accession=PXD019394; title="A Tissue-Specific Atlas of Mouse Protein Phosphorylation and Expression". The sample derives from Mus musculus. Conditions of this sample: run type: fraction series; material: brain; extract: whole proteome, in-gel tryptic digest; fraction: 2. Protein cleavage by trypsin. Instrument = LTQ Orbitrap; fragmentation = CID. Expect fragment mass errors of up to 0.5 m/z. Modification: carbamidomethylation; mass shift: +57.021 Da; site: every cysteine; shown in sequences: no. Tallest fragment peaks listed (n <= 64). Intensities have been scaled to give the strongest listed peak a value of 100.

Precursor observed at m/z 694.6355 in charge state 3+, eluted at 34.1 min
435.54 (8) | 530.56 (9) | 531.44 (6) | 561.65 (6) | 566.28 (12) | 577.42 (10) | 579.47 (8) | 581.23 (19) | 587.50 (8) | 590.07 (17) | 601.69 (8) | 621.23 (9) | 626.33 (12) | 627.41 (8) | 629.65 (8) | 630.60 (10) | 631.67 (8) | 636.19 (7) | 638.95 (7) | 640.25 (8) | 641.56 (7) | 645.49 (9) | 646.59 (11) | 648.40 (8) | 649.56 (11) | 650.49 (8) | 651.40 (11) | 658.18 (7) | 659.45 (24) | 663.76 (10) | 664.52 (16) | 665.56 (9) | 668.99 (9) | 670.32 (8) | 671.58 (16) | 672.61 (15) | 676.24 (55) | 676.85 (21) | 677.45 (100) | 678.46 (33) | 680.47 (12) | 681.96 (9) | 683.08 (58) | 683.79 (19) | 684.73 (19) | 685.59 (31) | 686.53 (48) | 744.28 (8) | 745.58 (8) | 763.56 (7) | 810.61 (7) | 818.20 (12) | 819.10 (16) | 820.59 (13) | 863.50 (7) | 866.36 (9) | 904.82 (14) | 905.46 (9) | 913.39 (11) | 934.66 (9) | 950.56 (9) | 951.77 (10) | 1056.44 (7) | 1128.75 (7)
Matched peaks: 577.42 -> y5, 590.07 -> y10^2, 640.25 -> y11^2 +T, 819.10 -> y14^2 +NQD, 670.32 -> b7-H2O, 680.47 -> b13-H2O^2, 744.28 -> b14-H2O^2
Putative peptide: ASVSTNQDTDENDQELGMK [0.90]
PTMs: none; Intensity explained: 8%; Protein: 182 kDa tankyrase-1-binding protein (Tnks1bp1, P58871)